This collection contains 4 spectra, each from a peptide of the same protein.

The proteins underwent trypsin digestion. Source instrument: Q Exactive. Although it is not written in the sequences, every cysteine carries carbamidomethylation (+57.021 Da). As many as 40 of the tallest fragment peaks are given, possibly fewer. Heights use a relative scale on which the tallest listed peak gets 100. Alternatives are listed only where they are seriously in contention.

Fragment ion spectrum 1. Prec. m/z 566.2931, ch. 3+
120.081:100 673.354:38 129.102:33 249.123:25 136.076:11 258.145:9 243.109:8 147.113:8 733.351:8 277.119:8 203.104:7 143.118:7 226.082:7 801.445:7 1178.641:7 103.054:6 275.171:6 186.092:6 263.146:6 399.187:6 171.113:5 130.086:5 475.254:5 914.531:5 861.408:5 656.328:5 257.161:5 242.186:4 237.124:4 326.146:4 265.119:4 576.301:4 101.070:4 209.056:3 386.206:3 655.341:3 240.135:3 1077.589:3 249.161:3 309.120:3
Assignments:
* 147.113 = y1
* 275.171 = y2
* 475.254 = y4
* 576.301 = y5
* 673.354 = y6
* 801.445 = y7
* 914.531 = y8
* 1077.589 = y9
* 1178.641 = y10
* 277.119 = b2
* 129.102 = y1-H2O
* 130.086 = y1-NH3
* 257.161 = y2-H2O
* 258.145 = y2-NH3
* 386.206 = y3-H2O
* 655.341 = y6-H2O
* 656.328 = y6-NH3
* 249.123 = a2
* 237.124 = int TY-CO
* 242.186 = int LK
* 243.109 = int NQ
* 265.119 = int TY
* 399.187 = int PTAE
* 101.070 = imm(Q)
* 120.081 = imm(F)
* 136.076 = imm(Y)
Candidate: FENQTYLKPTAEQK (prob. 99%)

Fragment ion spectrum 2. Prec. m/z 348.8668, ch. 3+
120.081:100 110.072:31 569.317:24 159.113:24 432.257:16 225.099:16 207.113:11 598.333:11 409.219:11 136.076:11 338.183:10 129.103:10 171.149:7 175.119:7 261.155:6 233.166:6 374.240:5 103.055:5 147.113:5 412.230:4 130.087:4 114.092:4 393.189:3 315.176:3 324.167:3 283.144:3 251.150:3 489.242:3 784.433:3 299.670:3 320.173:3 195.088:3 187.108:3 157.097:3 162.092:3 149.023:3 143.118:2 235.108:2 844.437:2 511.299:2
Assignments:
* 147.113 = y1
* 374.240 = y3
* 511.299 = y4
* 598.333 = y5
* 299.670 = y5^2
* 784.433 = b7
* 129.103 = y1-H2O
* 130.087 = y1-NH3
* 233.166 = a2
* 159.113 = int SV-CO
* 187.108 = int SV
* 207.113 = int FS-CO
* 225.099 = int SH
* 235.108 = int FS
* 251.150 = int HL
* 320.173 = int SHL-H2O
* 324.167 = int VSH
* 338.183 = int SHL
* 110.072 = imm(H)
* 120.081 = imm(F)
Candidate: LFSVSHLNK (prob. 99%)

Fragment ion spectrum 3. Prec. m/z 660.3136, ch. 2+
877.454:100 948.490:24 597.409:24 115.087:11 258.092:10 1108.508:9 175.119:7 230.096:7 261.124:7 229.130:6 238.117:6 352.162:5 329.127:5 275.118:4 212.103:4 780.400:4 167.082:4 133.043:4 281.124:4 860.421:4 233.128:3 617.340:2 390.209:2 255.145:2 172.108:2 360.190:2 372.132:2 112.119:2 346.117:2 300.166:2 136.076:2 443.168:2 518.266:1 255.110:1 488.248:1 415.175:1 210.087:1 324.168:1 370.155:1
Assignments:
* 175.119 = y1
* 390.209 = y3
* 518.266 = y4
* 617.340 = y5
* 780.400 = y6
* 877.454 = y7
* 948.490 = y8
* 1108.508 = y9
* 212.103 = b3
* 372.132 = b4
* 443.168 = b5
* 860.421 = y7-NH3
* 415.175 = a5
* 230.096 = int PC-CO
* 233.128 = int PY-CO
* 258.092 = int PC
* 261.124 = int PY
* 329.127 = int PCA
* 360.190 = int PYV
* 488.248 = int PYVQ
* 133.043 = imm(C(cam))
* 136.076 = imm(Y)
Candidate: GGPCAPYVQSQR (prob. 99%)

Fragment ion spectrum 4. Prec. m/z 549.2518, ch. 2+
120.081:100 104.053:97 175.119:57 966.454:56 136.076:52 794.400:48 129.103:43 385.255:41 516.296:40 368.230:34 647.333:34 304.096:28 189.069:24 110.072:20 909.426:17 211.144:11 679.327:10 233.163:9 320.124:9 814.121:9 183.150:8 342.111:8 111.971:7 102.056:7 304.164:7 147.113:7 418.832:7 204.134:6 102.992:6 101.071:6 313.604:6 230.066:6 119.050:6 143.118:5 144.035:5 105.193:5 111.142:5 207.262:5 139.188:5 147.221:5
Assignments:
* 175.119 = y1
* 385.255 = y3
* 516.296 = y4
* 647.333 = y5
* 794.400 = y6
* 909.426 = y7
* 966.454 = y8
* 189.069 = b2
* 304.096 = b3
* 368.230 = y3-NH3
* 183.150 = int PI-CO
* 211.144 = int PI
* 320.124 = int GDF
* 104.053 = imm(M)
* 120.081 = imm(F)
Candidate: MGDFMMPIR (prob. 99%)

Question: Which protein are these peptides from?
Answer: Glutamate--tRNA ligase (gltX, S5ZYS3, Treponema pedis).

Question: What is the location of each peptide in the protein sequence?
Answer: GGPCAPYVQSQR (75-86), LFSVSHLNK (300-308), FENQTYLKPTAEQK (363-376), MGDFMMPIR (462-470).

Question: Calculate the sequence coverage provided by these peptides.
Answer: 9% of the protein: 44 of 506 residues.